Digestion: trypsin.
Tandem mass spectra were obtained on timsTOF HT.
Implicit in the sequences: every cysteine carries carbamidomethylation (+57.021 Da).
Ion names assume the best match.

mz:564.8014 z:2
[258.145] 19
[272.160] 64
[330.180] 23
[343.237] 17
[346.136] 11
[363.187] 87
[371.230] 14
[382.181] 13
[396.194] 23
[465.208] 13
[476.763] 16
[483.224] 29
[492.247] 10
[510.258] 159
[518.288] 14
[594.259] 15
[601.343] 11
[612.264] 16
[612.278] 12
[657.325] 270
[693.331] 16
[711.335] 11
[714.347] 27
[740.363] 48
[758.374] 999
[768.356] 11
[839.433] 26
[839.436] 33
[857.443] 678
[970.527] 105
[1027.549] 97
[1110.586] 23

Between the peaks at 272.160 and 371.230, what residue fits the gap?
The gap amounts to 99.070; the matching residue is valine (V) at residue mass 99.068.

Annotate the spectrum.
y3 at 363.187 | y4 at 510.258 | y5 at 657.325 | y6 at 758.374 | y7 at 857.443 | y8 at 970.527 | y9 at 1027.549 | b3 at 272.160 | b4 at 371.230 | y2-H2O at 258.145 | y4-H2O at 492.247 | y6-H2O at 740.363 | y7-H2O at 839.433 | y8-H2O++ at 476.763 | a4 at 343.237 | int. TFF at 396.194 | int. TFFS at 483.224

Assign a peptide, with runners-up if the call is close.
#1 TGIVTFFSEK - 99%

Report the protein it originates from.
Cold shock domain-containing protein (D1631_13720, A0A3M7THD4), residues 84 to 93.

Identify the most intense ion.
The peak at m/z 758.374 is assigned to y6, which represents the last 6 residues (TFFSEK), charge 1+.

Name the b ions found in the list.
b3 and b4.

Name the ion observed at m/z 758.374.
The ion y6 gives the peak at m/z 758.374; it corresponds to the last 6 residues (TFFSEK), charge 1+.